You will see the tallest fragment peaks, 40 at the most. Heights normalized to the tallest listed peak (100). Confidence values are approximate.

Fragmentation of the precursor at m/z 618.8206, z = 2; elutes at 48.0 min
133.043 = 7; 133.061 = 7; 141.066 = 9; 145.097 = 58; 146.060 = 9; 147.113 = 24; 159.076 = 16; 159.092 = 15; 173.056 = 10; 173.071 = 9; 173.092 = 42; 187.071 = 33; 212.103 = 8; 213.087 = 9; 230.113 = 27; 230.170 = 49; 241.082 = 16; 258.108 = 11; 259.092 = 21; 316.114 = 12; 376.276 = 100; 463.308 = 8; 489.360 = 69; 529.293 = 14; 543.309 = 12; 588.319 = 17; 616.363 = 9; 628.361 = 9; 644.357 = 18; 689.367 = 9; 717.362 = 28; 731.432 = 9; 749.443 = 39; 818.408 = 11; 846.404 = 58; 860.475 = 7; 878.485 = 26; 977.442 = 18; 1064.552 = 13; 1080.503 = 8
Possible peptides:
- TAGEEEMIK(tmt), 99%
Mods: a TMT 6/10/11-plex tag on K9; Explained intensity: 64%; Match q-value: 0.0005; Source protein: Protein FRG1 (FRG1, Q14331); Protein positions: 171-179; Taxon: Homo sapiens; Observed mass: 1235.627 Da
Identified fragments: 376.276 is y1; 489.360 is y2; 749.443 is y4; 878.485 is y5; 1064.552 is y7; 173.092 is b2; 230.113 is b3; 731.432 is y4-H2O; 860.475 is y5-H2O; 212.103 is b3-H2O; 145.097 is a2; 159.076 is int. GE-CO; 187.071 is int. GE; 241.082 is int. EE-H2O; 258.108 is int. AGE; 259.092 is int. EE; 316.114 is int. GEE; 230.170 is whole tag

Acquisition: This sample is of Homo sapiens origin. Sample conditions: strain: HEK293; material: cell lysate; treatment: anti-myc co-immunoprecipitation (PMP22 bait); extract: anti-myc immunoprecipitate; method: TMT 6-plex, MudPIT LC-MS/MS. The proteins were cleaved with trypsin. Fragmentation type: HCD.